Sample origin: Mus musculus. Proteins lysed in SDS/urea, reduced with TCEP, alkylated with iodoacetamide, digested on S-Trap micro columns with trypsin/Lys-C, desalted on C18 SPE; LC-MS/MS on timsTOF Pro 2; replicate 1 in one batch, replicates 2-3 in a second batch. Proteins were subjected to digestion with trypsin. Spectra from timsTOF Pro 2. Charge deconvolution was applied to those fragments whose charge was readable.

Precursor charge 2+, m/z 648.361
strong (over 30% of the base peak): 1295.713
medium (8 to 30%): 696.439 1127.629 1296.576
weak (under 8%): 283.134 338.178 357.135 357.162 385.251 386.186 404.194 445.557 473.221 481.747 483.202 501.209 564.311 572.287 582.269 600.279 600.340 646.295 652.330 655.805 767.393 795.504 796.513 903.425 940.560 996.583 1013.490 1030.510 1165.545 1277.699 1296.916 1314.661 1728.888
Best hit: PAMGGSVPTLPLR - near certain
PTMs: none
Formula: C57H98N16O16S
Intensity explained: 79%
Bonds covered: 6 of 12
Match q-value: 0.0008
Protein: Nuclear receptor coactivator 3 (Ncoa3, O09000)
Position in protein: 941-953
Organism: Mus musculus
Measured neutral mass: 1294.707 Da
Residues whose order the peaks leave open: P1-A2, G5-S6, P8-L10, P11-R13
Interpreted peaks: y3 = 385.251 | y6 = 696.439 | y7 = 795.504 | y10 = 996.583 | y11 = 1127.629 | y11^2+ = 564.311 | b4 = 357.162 | b6 = 501.209 | b7 = 600.279 | b6-H2O = 483.202 | b7-H2O = 582.269 | a7 = 572.287 | precursor = 1295.713 | y7 M+1 = 796.513